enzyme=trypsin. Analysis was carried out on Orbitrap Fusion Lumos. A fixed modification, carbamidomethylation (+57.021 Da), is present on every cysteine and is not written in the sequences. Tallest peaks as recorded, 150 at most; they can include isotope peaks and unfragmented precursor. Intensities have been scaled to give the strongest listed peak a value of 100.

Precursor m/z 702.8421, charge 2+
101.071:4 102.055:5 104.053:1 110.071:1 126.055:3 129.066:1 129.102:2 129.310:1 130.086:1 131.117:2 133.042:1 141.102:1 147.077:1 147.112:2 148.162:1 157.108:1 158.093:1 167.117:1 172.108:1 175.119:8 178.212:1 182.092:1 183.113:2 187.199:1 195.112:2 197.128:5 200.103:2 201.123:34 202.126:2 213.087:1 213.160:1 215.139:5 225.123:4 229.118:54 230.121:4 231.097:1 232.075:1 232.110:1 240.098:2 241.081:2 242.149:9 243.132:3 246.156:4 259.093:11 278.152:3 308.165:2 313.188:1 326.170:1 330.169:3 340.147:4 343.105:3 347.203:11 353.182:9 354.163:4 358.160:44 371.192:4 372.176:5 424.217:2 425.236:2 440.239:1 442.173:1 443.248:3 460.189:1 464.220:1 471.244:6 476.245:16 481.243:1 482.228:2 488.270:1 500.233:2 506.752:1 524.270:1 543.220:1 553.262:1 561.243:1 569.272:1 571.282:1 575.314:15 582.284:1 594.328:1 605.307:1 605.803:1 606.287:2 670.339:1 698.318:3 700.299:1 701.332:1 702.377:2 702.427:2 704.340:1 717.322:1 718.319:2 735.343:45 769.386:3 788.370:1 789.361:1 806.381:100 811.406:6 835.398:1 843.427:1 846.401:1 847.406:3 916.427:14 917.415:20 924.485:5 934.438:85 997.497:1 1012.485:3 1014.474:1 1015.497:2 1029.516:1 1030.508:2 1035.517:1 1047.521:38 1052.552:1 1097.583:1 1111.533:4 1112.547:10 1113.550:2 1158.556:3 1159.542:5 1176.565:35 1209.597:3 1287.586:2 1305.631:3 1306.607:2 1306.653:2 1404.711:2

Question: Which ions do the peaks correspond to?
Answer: 175.12 = y1 | 246.16 = y2 | 347.20 = y3 | 476.25 = y4 | 575.31 = y5 | 735.34 = y6 | 806.38 = y7 | 934.44 = y8 | 1047.52 = y9 | 524.27 = y9(2+) | 1176.57 = y10 | 229.12 = b2 | 358.16 = b3 | 471.24 = b4 | 670.34 = b6 | 157.11 = y1-18 | 158.09 = y1-17 | 718.32 = y6-17 | 788.37 = y7-18 | 789.36 = y7-17 | 916.43 = y8-18 | 917.42 = y8-17 | 1029.52 = y9-18 | 1158.56 = y10-18 | 1287.59 = y11-18 | 340.15 = b3-18 | 201.12 = a2 | 330.17 = a3 | 443.25 = a4 | 172.11 = internal QA-28 | 200.10 = internal QA | 213.09 = internal ET-18 | 215.14 = internal EL-28 | 225.12 = internal EL-18 | 231.10 = internal ET | 232.08 = internal AC | 241.08 = internal EE-18 | 242.15 = internal LQ | 243.13 = internal EL | 259.09 = internal EE | 313.19 = internal LQA | 353.18 = internal ELQ-18 | 354.16 = internal EEL-18 | 371.19 = internal ELQ | 372.18 = internal EEL | 500.23 = internal EELQ | 101.07 = imm Q | 102.06 = imm E | 133.04 = imm C(cam) | 202.13 = a2+i | 230.12 = b2+i

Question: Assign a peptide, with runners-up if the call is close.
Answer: VEELQACVETAR (high, 99%)

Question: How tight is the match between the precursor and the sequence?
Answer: Calculation gives m/z 702.8430, hence an error of -1.3 ppm.

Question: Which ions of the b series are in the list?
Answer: b2, b3, b4 and b6.

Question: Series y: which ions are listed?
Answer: y1, y2, y3, y4, y5, y6, y7, y8, y9 and y10.